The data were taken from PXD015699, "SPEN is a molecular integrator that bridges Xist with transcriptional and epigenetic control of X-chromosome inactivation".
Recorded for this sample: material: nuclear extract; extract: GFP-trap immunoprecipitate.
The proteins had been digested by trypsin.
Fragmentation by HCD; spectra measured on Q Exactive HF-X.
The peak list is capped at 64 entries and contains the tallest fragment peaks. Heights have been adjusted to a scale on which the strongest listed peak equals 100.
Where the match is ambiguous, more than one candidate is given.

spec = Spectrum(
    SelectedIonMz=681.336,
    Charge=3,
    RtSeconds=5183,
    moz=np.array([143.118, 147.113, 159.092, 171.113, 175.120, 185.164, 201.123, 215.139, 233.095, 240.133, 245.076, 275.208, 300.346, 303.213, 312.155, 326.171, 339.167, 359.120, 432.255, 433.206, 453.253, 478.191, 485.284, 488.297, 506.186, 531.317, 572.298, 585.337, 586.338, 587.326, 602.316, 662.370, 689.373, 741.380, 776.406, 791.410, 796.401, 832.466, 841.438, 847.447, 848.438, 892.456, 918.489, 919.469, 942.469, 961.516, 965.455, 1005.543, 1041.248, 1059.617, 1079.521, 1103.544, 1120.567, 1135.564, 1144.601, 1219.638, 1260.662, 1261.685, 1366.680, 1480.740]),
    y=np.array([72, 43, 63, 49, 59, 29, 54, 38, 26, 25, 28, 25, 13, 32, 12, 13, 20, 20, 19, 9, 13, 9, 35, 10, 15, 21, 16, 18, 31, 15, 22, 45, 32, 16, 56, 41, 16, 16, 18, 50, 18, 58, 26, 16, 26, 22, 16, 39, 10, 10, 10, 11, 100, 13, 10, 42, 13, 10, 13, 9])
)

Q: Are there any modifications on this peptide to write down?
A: The answer is no.

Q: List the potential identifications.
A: LGFDENFVDLTEMVEKR
Match probability: 99%
Alternative assignments: nothing close

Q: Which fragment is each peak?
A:
  175.12 y1 +R
  303.21 y2 +K
  432.26 y3 +E
  531.32 y4 +V
  662.37 y5 +M
  791.41 y6 +E
  892.46 y7 +T
  1005.54 y8 +L
  1120.57 y9 +D
  1219.64 y10 +V
  1366.68 y11 +F
  1480.74 y12 +N
  171.11 b2 +LG
  433.21 b4 +FD
  1103.54 y9-NH3
  796.40 y13-H2O++
  143.12 a2
  359.12 internal-DEN
  506.19 internal-FDEN

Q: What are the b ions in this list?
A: b2 and b4.

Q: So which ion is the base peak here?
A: The peak at m/z 1120.567 comes from y9, that is, the last 9 residues (DLTEMVEKR), charge 1+.